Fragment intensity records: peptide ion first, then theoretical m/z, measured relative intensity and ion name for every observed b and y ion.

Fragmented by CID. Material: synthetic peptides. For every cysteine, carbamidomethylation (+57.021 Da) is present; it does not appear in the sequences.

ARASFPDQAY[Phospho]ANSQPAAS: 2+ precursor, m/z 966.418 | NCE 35
345.177 38 y4
386.215 1 b4
473.235 2 y5
533.283 13 b5
674.310 2 y7
686.788 4 b12^2+
730.304 7 b13^2+
745.363 13 b7
794.333 15 b14^2+
842.859 16 b15^2+
873.421 10 b8
878.378 19 b16^2+
913.897 61 b17^2+
930.899 2 y17^2+
944.458 15 b9
988.377 2 y9
1059.414 2 y10
1187.488 21 b10
1258.525 16 b11
1372.568 10 b12
1399.553 15 y13
1459.600 5 b13
1546.621 3 y14
1587.659 100 b14
1704.690 2 y16

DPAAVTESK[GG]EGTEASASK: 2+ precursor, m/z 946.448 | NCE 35
284.124 13 b3
305.182 8 y3
355.161 38 b4
392.214 18 y4
440.206 2 y9^2+
454.230 46 b5
463.251 27 y5
555.277 20 b6
561.275 1 y10^2+
592.294 20 y6
604.791 4 y11^2+
669.313 2 y12^2+
684.320 28 b7
693.341 15 y7
715.326 1 b13^2+
719.836 16 y13^2+
750.363 74 y8
769.371 10 y14^2+
771.352 20 b8
804.889 42 y15^2+
829.879 2 b16^2+
840.408 28 y16^2+
873.395 3 b17^2+
879.405 74 y9
888.934 97 y17^2+
1013.490 19 b9
1121.543 35 y10
1142.532 29 b10
1199.554 7 b11
1208.575 79 y11
1300.602 8 b12
1337.618 39 y12
1429.644 12 b13
1438.666 100 y13
1500.681 13 b14
1537.734 25 y14
1587.713 7 b15
1608.771 7 y15
1658.750 9 b16
1679.808 1 y16
1745.782 3 b17

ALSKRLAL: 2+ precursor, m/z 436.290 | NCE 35
132.102 3 y1
185.128 26 b2
203.139 4 y2
272.160 3 b3
278.682 3 b5^2+
300.713 2 y5^2+
316.223 1 y3
335.224 12 b6^2+
344.229 99 y6^2+
370.742 22 b7^2+
400.771 37 y7^2+
472.324 21 y4
556.357 35 b5
600.419 18 y5
669.441 16 b6
687.451 100 y6
740.478 10 b7

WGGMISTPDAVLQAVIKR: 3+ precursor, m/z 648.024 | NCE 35
244.108 5 b2
301.130 10 b3
303.214 2 y2
357.735 2 y6^2+
414.277 5 y7^2+
416.298 5 y3
432.170 15 b4
463.811 1 y8^2+
499.329 8 y9^2+
515.366 7 y4
545.254 27 b5
556.843 2 y10^2+
586.404 12 y5
605.369 21 y11^2+
632.286 3 b6
655.893 28 y12^2+
699.409 100 y13^2+
714.462 14 y6
755.951 92 y14^2+
821.471 30 y15^2+
827.546 7 y7
849.982 89 y16^2+
878.493 62 y17^2+
926.615 1 y8
997.652 1 y9

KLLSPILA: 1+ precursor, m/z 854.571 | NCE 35
355.270 4 b3
413.276 16 y4
442.302 24 b4
500.308 11 y5
539.355 4 b5
613.392 3 y6
652.439 28 b6
726.476 5 y7
765.523 100 b7

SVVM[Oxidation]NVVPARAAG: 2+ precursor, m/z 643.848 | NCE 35
271.656 1 y6^2+
374.215 5 y4
433.212 3 b4
445.252 2 y5
501.263 5 y10^2+
535.295 4 b10^2+
542.305 100 y6
547.254 4 b5
550.798 12 y11^2+
570.813 18 b11^2+
600.332 3 y12^2+
606.332 30 b12^2+
740.441 4 y8
745.391 33 b7
854.484 6 y9
913.481 3 b9
1001.520 3 y10
1069.582 2 b10

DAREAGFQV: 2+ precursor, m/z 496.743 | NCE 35
246.145 6 y2
343.172 3 b3
374.175 7 b7^2+
393.213 2 y3
438.204 100 b8^2+
439.230 2 y8^2+
450.235 4 y4
472.215 2 b4
521.272 1 y5
543.252 9 b5
600.274 4 b6
650.314 1 y6
747.342 19 b7
806.416 2 y7
875.401 10 b8

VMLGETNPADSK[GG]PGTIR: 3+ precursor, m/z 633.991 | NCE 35
231.116 11 b2
272.166 3 y5^2+
344.200 4 b3
393.235 1 y6^2+
401.222 2 b4
436.751 2 y7^2+
446.272 2 y4
494.265 8 y8^2+
530.264 2 b5
543.325 27 y5
578.309 7 y10^2+
679.324 7 b12^2+
685.855 14 y12^2+
727.851 2 b13^2+
745.355 3 b7
750.376 8 y13^2+
778.887 48 y14^2+
785.463 2 y6
835.429 100 y15^2+
842.408 2 b8
872.495 3 y7
900.949 8 y16^2+
913.445 1 b9
987.522 2 y8
1028.472 2 b10
1155.612 1 y10

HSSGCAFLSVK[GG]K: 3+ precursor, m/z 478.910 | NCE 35
147.113 2 y1
225.098 1 b2
244.663 2 y3^2+
265.095 2 b5^2+
288.179 6 y4^2+
300.613 11 b6^2+
344.721 15 y5^2+
369.152 1 b4
374.148 43 b7^2+
389.251 17 y2
418.255 17 y6^2+
430.690 44 b8^2+
453.774 74 y7^2+
474.206 1 b9^2+
488.319 20 y3
523.740 2 b10^2+
529.182 7 b5
533.789 1 y8^2+
575.351 100 y4
600.219 53 b6
605.816 4 y10^2+
644.809 11 b11^2+
649.332 3 y11^2+
688.435 41 y5
747.288 46 b7
835.504 5 y6
860.372 4 b8
947.404 1 b9

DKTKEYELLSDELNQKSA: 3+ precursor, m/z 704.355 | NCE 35
244.129 2 b2
305.182 6 y3
330.687 3 y6^2+
433.241 3 y4
447.714 2 b7^2+
452.722 1 y8^2+
473.272 2 b4
496.238 4 y9^2+
504.256 11 b8^2+
547.283 31 y5
552.780 6 y10^2+
560.798 23 b9^2+
602.314 3 b5
604.314 16 b10^2+
609.322 1 y11^2+
660.367 38 y6
661.827 19 b11^2+
673.844 1 y12^2+
726.349 20 b12^2+
755.375 2 y13^2+
765.378 4 b6
782.891 35 b13^2+
789.410 8 y7
819.896 6 y14^2+
839.912 21 b14^2+
883.944 3 y15^2+
894.420 8 b7
904.437 65 y8
934.468 10 y16^2+
967.989 100 b16^2+
991.469 25 y9
1007.504 7 b8
1011.505 5 b17^2+
1104.553 4 y10
1120.589 6 b9
1207.620 2 b10
1322.647 1 b11

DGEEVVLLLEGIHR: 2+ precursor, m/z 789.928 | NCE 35
302.098 5 b3
312.178 16 y2
419.251 3 y7^2+
425.262 11 y3
431.141 11 b4
475.793 3 y8^2+
482.283 69 y4
525.327 2 y9^2+
530.209 30 b5
574.861 8 y10^2+
611.326 79 y5
629.278 28 b6
639.382 11 y11^2+
702.872 3 b13^2+
703.904 5 y12^2+
724.410 100 y6
732.414 31 y13^2+
742.362 41 b7
837.494 100 y7
855.446 44 b8
950.578 97 y8
968.530 31 b9
1049.647 76 y9
1097.573 23 b10
1148.715 13 y10
1154.594 15 b11
1267.678 5 b12
1277.758 3 y11
1404.737 16 b13

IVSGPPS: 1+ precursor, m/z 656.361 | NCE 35
203.103 8 y2
300.192 100 b3
357.213 21 b4
444.209 56 y5
454.266 11 b5
543.277 4 y6
551.319 7 b6

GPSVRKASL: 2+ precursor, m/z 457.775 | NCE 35
155.081 6 b2
219.134 16 y2
242.114 41 b3
290.171 3 y3
313.193 5 b6^2+
337.221 5 y6^2+
341.182 3 b4
348.711 48 b7^2+
380.737 14 y7^2+
392.227 70 b8^2+
418.266 6 y4
429.264 20 y8^2+
497.283 6 b5
574.367 14 y5
625.378 20 b6
673.436 100 y6
696.415 31 b7
760.468 25 y7
783.447 3 b8